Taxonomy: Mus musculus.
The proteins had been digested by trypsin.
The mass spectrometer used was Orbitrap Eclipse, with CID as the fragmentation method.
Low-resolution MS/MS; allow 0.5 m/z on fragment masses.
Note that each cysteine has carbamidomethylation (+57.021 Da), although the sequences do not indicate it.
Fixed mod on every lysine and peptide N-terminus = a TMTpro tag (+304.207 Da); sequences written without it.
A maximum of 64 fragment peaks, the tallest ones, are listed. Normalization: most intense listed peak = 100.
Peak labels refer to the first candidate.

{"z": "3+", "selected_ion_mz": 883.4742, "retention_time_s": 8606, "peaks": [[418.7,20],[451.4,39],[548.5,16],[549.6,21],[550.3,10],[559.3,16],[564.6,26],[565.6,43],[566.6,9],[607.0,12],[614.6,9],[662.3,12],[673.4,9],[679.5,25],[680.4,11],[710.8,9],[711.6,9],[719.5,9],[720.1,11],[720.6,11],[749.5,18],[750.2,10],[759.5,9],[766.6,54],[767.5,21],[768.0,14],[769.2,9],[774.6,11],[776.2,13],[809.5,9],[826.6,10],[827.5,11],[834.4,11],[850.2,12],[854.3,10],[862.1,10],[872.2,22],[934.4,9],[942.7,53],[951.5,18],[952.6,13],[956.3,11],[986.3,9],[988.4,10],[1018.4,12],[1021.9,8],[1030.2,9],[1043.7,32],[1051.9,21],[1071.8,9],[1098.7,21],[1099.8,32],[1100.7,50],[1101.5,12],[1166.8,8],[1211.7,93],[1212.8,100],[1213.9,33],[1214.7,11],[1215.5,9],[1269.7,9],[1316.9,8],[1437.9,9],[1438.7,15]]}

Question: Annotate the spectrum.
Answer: 451.4 = y1 +K | 565.6 = y2 +N | 679.5 = y3 +N | 766.6 = y4 +S | 1437.9 = y10 | 719.5 = y10^2 | 776.2 = y11^2 +L | 1051.9 = y15^2 | 951.5 = b5 | 1098.7 = b6 +F | 1211.7 = b7 +L | 720.6 = b9^2 +PM | 850.2 = b11^2 +MQ | 1099.8 = b16^2 | 749.5 = y4-NH3 | 566.6 = y2 M+1 | 680.4 = y3 M+1 | 767.5 = y4 M+1 | 952.6 = b5 M+1

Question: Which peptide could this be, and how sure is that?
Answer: IEFEQFLPMMQAISNNK
Chance of being right: 99%
Next best: none close

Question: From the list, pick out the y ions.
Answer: y1, y2, y3, y4, y10, y11 and y15.

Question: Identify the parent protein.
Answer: Myosin light chain 1/3, skeletal muscle isoform (Myl1, P05977), residues 102 to 118.

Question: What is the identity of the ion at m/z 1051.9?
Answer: The annotation at m/z 1051.9 is y15^2, which stands for the last 15 residues (FEQFLPMMQAISNNK), charge 2+.